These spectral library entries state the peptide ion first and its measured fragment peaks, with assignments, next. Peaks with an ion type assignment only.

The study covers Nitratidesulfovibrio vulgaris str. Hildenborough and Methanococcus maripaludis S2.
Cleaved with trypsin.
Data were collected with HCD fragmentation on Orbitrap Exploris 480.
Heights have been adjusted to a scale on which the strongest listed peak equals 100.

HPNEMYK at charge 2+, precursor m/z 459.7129
[
104.053 (6.1) immonium M
110.072 (100.0) immonium H
129.103 (17.0) y1-18
130.087 (13.2) y1-17
136.076 (18.5) immonium Y
147.113 (17.9) y1
212.105 (4.5) PN internal
216.099 (1.7) NE-28 internal
235.120 (15.2) b2
244.096 (3.1) NE internal
292.169 (1.9) y2-18
310.178 (10.2) y2
331.152 (10.2) b3-18
341.147 (17.1) PNE internal
391.183 (11.3) y6^2
441.218 (5.8) y3
472.189 (12.7) PNEM internal
478.207 (11.9) b4
570.266 (5.9) y4
581.255 (1.9) a5
591.233 (9.9) b5-18
609.246 (13.5) b5
635.254 (6.3) PNEMY internal
667.282 (4.0) y5-17
684.304 (9.1) y5
754.302 (6.5) b6-18
772.308 (7.6) b6
781.359 (58.9) y6
]
Match confidence: 99%